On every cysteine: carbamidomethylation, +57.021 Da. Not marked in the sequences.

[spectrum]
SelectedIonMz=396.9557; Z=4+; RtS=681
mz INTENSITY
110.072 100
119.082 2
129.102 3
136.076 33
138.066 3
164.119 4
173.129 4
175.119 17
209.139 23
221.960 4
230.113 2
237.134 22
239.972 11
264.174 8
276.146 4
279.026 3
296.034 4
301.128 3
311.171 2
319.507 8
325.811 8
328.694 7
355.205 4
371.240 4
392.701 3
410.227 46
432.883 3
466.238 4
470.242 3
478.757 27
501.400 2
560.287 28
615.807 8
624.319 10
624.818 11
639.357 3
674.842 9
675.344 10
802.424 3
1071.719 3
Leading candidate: HVTQYHYERPVR
How sure: 0.99
Runners-up: none found
Modifications: none; Molecular formula: C71H105N23O19; Precursor mass error: -1.3 ppm; Intensity explained: 86%; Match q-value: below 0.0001; Observed mass: 1583.794 Da; Residues the ladder does not order: H1-V2, P10-V11
Interpreted peaks: 175.119 y1, 371.240 y3, 264.174 y4 2+, 328.694 y5 2+, 410.227 y6 2+, 478.757 y7 2+, 319.507 y7 3+, 560.287 y8 2+, 624.319 y9 2+, 674.842 y10 2+, 237.134 b2, 466.238 b4, 639.357 y5-NH3, 802.424 y6-NH3, 470.242 y7-NH3 2+, 615.807 y9-NH3 2+, 209.139 a2, 392.701 prec-NH3 4+, 230.113 TQ internal, 301.128 YH internal, 110.072 imm(H), 136.076 imm(Y), 624.818 y9 2+ isotope, 675.344 y10 2+ isotope

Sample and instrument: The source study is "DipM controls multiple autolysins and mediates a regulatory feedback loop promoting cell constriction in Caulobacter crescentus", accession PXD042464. Sample from Caulobacter vibrioides. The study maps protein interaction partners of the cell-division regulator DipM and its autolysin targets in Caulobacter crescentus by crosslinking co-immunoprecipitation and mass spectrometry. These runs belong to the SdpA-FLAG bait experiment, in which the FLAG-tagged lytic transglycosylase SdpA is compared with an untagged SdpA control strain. Formaldehyde-crosslinked cells grown in M2G with xylose were lysed (French press, Triton X-100), anti-FLAG magnetic bead pull-down, on-bead trypsin digestion, C18 cleanup, LC-MS/MS on Q Exactive Plus. Recorded for this sample: strain: NA1000 derivative; material: cells; extract: anti-FLAG co-immunoprecipitation after formaldehyde crosslinking. Digestion enzyme: trypsin. MS instrument: Q Exactive Plus | fragmentation: HCD.